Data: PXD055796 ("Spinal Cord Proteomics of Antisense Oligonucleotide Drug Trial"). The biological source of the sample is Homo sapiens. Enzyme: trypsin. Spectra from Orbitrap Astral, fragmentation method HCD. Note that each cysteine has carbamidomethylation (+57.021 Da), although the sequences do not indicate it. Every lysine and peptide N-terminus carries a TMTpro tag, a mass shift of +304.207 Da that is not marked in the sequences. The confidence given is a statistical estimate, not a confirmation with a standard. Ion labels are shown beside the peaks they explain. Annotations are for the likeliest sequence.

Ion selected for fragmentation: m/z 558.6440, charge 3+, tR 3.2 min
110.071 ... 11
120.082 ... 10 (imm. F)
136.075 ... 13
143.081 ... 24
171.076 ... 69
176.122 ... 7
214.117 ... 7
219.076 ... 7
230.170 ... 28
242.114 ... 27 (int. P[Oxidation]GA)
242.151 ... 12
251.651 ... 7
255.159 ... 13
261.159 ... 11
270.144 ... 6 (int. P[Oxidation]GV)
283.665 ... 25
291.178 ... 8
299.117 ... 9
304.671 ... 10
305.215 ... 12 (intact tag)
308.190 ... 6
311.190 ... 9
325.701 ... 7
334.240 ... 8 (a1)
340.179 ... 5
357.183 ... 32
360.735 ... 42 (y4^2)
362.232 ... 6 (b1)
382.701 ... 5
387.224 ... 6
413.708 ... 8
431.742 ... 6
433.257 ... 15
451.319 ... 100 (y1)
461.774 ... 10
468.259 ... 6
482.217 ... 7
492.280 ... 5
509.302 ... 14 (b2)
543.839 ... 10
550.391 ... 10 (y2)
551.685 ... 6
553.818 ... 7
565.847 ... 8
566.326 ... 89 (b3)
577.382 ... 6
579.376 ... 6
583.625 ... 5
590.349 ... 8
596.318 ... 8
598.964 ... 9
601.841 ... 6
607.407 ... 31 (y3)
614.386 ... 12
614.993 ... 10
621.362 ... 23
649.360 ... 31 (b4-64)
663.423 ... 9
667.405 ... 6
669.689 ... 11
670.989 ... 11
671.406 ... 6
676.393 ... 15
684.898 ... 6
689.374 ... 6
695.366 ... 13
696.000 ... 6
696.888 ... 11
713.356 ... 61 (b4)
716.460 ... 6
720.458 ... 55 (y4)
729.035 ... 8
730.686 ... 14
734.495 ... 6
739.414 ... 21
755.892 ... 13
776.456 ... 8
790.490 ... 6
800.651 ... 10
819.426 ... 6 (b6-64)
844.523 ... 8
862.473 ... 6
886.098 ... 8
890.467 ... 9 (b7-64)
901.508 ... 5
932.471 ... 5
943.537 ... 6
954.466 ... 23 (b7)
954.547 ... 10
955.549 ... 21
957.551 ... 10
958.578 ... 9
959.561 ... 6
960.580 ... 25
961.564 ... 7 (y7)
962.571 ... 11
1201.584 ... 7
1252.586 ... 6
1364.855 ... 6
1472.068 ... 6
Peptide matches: {"GFGM[Oxidation]P[Oxidation]GAP[Oxidation]GVK": "75%", "other": "25%"}